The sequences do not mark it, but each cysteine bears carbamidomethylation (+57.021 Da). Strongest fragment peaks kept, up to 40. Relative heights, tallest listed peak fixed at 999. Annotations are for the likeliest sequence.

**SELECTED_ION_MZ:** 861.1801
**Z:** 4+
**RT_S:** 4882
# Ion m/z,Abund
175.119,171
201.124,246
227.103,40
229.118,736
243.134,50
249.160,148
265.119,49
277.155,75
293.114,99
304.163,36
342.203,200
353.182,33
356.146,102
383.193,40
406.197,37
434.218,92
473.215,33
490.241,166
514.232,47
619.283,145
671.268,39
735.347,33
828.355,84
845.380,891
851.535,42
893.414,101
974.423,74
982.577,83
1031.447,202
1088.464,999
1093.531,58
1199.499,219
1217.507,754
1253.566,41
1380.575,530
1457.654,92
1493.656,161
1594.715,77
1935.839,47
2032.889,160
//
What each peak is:
175.119,y1
434.218,y3
735.347,y6
851.535,b8
893.414,y8
982.577,b9
1093.531,y10
1253.566,y11
1457.654,y13
1594.715,y14
1935.839,y17
2032.889,y18
Call: KIVKPDVAMIQVSPPDEHGFCSLGTSVDCVR (confidence 0.90)
Modifications: only the fixed ones | Theoretical neutral mass: 3440.6891 Da | Intensity explained: 14% | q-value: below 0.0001 | Protein match: Acetyl-CoA hydrolase/transferase N-terminal domain-containing protein (g.36013, A0A1B6F135) | Position in protein: 158-188 | Precursor neutral mass: 3440.691 Da | Order not shown by the fragments: K1-A8, I10-S13, P15-E17, G19-F20, S22-L23, G24-T25, S26-D28, C29-V30
Further peaks fit a co-eluting peptide: VELYEGGEPEEWER [z=2] - b2 229.118, y2 304.163, b3 342.203, y3 490.241, y4 619.283, y6 845.380, y7 974.423, y8 1031.447, y9 1088.464, y10 1217.507, y11 1380.575, y12 1493.656

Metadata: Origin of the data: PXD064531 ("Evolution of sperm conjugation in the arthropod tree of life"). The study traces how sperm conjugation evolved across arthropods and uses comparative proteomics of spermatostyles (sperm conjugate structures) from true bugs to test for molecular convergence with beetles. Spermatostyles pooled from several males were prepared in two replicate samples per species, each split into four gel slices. Proteins were subjected to digestion with trypsin. Data acquired on Orbitrap Fusion Lumos.